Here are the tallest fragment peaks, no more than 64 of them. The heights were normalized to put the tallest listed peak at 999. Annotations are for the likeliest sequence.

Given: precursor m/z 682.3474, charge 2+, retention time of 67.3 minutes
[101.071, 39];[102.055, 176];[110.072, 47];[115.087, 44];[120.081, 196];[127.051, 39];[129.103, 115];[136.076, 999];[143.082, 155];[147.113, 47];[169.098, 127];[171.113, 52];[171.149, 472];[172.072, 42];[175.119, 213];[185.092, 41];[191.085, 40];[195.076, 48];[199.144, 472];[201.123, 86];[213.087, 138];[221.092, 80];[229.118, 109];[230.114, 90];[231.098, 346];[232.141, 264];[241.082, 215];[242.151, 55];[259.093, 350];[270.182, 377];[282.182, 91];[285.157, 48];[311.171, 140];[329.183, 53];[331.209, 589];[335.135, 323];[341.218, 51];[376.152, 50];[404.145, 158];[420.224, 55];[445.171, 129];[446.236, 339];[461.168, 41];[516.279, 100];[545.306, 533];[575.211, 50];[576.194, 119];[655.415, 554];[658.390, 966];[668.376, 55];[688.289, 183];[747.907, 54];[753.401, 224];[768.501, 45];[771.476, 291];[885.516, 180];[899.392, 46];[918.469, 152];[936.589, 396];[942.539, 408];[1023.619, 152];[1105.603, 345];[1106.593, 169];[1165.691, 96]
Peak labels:
mz,ion
175.12,y1
232.14,y2
331.21,y3
446.24,y4
545.31,y5
658.39,y6
771.48,y7
885.52,y8
942.54,y9
1105.60,y10
259.09,b2
241.08,b2-18
404.15,b3-18
461.17,b4-18
575.21,b5-18
576.19,b5-17
688.29,b6-18
102.06,a1
231.10,a2
172.07,internal GN
221.09,internal YG
285.16,internal GNI
335.14,internal YGN
341.22,internal NII
136.08,imm Y
Possible peptides: {"EEYGNIIVDVGR": "almost certain"}
Elemental formula: C59H94N16O21
Theoretical neutral mass: 1362.6779 Da
Precursor error: +1.7 ppm
Share of listed intensity explained: 58%
Bonds covered: 10 of 11
From protein: Transcription termination/antitermination protein NusA (nusA, A1B585)
Location: 174-185
Organism: Paracoccus denitrificans
Measured neutral mass: 1362.680 Da
Stretches of unproven order: none

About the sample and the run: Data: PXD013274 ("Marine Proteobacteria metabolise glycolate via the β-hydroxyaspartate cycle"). Organism: Paracoccus denitrificans PD1222. Digestion: trypsin. Run on Q Exactive.